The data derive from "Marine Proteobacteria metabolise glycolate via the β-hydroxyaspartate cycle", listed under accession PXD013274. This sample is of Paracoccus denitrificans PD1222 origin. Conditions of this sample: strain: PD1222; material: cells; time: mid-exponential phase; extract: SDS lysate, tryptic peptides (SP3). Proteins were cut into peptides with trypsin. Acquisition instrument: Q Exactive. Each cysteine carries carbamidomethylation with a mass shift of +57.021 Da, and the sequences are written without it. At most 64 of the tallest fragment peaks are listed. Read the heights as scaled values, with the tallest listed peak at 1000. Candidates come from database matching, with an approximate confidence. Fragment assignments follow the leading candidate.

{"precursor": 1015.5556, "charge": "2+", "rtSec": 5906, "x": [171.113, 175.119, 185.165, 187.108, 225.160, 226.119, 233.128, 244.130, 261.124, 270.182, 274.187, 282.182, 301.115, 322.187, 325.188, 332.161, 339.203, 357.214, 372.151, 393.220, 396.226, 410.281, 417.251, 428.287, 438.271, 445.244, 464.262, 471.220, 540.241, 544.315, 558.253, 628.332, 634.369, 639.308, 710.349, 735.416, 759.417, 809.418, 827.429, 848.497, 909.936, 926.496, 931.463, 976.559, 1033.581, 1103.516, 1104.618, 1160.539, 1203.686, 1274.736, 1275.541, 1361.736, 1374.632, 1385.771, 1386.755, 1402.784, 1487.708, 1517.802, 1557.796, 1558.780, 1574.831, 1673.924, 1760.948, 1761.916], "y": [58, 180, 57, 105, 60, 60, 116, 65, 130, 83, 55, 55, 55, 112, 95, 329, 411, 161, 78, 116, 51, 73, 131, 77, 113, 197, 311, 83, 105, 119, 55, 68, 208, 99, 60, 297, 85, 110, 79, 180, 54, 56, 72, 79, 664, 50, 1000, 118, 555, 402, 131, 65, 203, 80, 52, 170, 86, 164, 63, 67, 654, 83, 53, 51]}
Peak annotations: 1104.618 y11, 1033.581 y10, 1574.831 y16, 1203.686 y12, 339.203 b4-H2O, 464.262 y4, 735.416 y7, 634.369 y6, 175.119 y1, 848.497 y8, 1402.784 y14, 1517.802 y15, 357.214 b4, 438.271 b5-H2O, 322.187 y2, 809.418 b9-H2O, 187.108 int VS, 270.182 b3, 827.429 b9, 976.559 y9, 372.151 int GDQA, 628.332 b7, 244.130 int GVS, 1557.796 y16-NH3, 226.119 int GVS-H2O, 171.113 b2, 926.496 b10, 301.115 int GDQ, 1760.948 y18
Putative IDs: {"LGVSVGDQAVAGQITGIAAFR": "99%"}
Modifications: none | Molecular formula: C89H148N26O28 | Theoretical neutral mass: 2029.0956 Da | Cleavages seen: 16 of 20 | Protein match: Putative peptidyl-prolyl cis-trans isomerase (Pden_2133, A1B3Y1) | Position in protein: 99-119 | Protein's organism: Paracoccus denitrificans | Measured neutral mass: 2029.097 Da